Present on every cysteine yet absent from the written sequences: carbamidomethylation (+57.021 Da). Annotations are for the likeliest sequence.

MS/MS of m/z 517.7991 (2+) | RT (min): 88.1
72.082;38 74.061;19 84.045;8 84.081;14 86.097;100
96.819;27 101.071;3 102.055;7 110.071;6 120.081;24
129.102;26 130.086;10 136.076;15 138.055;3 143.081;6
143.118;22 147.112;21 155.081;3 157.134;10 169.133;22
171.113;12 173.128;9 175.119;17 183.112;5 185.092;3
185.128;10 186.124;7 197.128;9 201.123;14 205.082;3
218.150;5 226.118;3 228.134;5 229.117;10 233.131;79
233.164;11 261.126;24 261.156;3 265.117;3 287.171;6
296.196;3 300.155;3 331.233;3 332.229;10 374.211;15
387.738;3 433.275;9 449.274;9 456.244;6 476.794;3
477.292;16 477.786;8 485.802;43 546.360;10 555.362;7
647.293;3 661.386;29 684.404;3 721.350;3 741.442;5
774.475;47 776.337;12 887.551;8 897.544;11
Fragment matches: [(147.112, "y(1)"), (332.229, "y(3)"), (433.275, "y(4)"), (546.360, "y(5)"), (661.386, "y(6)"), (774.475, "y(7)"), (387.738, "y(7)^2"), (887.551, "y(8)"), (261.126, "b(2)"), (374.211, "b(3)"), (129.102, "y(1)-H2O"), (130.086, "y(1)-NH3"), (197.128, "b(2)-CH4SO"), (233.131, "a(2)"), (485.802, "p-CH4SO^2"), (186.124, "internal-GK"), (201.123, "internal-LD-CO"), (229.117, "internal-LD"), (287.171, "internal-TGK"), (74.061, "immonium T"), (84.081, "immonium K-NH3"), (86.097, "immonium L/I")]
First choice: M(ox)LLDLTGKK
Certainty: 0.99
Elemental formula: C45H83N11O14S; Calculated monoisotopic mass: 1033.5842 Da; Explained intensity: 58%; Cleavages seen: 7 of 8; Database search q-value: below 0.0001; Neutral mass: 1033.584 Da; Stretches of unproven order: G7-K8

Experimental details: Proteins extracted in 2% SDC with sonication, reduced, alkylated and digested twice with trypsin, desalted on C18 tips; label-free reverse-phase nanoLC (180 min gradient) on a Q Exactive Plus, positive mode, top-10 HCD. Conditions of this sample: organism: Synechococcus; treatment: cyanophage infection. Proteolytic enzyme: trypsin. Fragmentation | HCD.